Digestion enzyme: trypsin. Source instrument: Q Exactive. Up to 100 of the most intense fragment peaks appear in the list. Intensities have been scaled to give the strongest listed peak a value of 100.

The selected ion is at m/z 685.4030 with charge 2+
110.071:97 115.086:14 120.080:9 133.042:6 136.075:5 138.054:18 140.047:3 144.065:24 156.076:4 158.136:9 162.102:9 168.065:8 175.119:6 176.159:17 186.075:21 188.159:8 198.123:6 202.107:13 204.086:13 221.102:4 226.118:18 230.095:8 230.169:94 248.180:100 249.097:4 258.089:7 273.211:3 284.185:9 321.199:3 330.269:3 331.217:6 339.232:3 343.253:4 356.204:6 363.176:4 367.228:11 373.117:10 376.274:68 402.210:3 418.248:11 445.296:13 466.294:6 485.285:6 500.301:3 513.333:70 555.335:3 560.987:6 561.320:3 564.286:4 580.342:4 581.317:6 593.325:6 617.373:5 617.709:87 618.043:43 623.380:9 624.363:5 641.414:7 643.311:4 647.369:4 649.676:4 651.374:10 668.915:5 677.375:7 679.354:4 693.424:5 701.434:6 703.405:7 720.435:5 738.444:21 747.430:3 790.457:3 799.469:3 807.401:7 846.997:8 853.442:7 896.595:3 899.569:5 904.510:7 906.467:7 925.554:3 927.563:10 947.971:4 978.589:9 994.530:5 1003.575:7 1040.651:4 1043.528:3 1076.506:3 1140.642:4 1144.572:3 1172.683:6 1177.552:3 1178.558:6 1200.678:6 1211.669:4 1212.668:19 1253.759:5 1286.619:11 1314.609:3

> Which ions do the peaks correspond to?
376.274 is y1; 677.375 is y3; 790.457 is y4; 904.510 is y5; 1003.575 is y6; 367.228 is b1; 466.294 is b2; 580.342 is b3; 693.424 is b4; 994.530 is b6; 339.232 is a1; 110.071 is imm. H; 230.169 is cleaved tag

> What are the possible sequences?
  [+229.1629]-HVNIWDK[+229.1629], 0.95

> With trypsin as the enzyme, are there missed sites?
Missed sites: 0.

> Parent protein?
Histone deacetylase domain-containing protein (NEMVEDRAFT_v1g11424, A7SSG8), residues 12 to 18.

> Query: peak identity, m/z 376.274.
m/z: 376.274 | Ion: y1 | Description: the last residue (K), charge 1+

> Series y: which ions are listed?
y1, y3, y4, y5 and y6.